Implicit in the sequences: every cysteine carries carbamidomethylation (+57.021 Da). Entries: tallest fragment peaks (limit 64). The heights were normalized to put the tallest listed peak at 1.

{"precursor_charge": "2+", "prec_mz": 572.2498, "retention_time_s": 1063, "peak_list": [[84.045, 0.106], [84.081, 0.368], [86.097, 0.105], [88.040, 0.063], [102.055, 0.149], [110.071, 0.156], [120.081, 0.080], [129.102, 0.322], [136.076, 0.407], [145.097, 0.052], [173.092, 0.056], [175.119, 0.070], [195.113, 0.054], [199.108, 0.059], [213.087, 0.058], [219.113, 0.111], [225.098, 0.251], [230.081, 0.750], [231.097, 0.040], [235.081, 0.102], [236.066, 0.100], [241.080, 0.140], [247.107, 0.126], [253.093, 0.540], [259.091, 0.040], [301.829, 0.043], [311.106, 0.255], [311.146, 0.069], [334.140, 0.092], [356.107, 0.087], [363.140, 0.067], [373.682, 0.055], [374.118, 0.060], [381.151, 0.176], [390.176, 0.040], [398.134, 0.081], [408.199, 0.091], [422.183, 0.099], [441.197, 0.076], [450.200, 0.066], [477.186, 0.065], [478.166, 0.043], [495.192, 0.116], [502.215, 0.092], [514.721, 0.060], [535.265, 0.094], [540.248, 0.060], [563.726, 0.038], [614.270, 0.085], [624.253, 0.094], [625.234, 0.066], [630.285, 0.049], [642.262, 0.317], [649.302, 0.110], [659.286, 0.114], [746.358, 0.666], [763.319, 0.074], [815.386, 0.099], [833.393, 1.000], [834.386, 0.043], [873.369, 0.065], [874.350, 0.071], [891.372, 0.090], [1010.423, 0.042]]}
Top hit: YM[+15.9949]SPNLCSR - high
PTMs: oxidation on M2
Chemical formula: C46H74N14O16S2
Matched intensity: 39%
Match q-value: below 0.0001
Source protein: Glycosyl transferase family 1 domain-containing protein (SMACR_05699, A0A8S8ZNX9)
Location: 297-305
Taxon: Sordaria macrospora
Measured neutral mass: 1142.485 Da
Order not shown by the fragments: Y1-M2, C7-S8
Interpreted peaks: y1 (175.119); y3 (422.183); y4 (535.265); y5 (649.302); y6 (746.358); y6^2+ (373.682); y7 (833.393); b2 (311.106); b3 (398.134); b4 (495.192); y7-H2O (815.386); y7-H2O^2+ (408.199); b2-CH4SO (247.107); b3-CH4SO (334.140); b4-H2O (477.186); parent-CH4SO^2+ (540.248); parent-NH3^2+ (563.726); immonium L/I (86.097); immonium Y (136.076)

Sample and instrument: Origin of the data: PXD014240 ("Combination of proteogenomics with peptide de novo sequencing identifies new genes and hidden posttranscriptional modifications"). The origin of the sample is Sordaria macrospora. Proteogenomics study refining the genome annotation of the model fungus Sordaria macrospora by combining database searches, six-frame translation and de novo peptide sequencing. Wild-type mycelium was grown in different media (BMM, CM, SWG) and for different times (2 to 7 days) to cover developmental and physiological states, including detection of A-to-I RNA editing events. Protease for the digest: trypsin.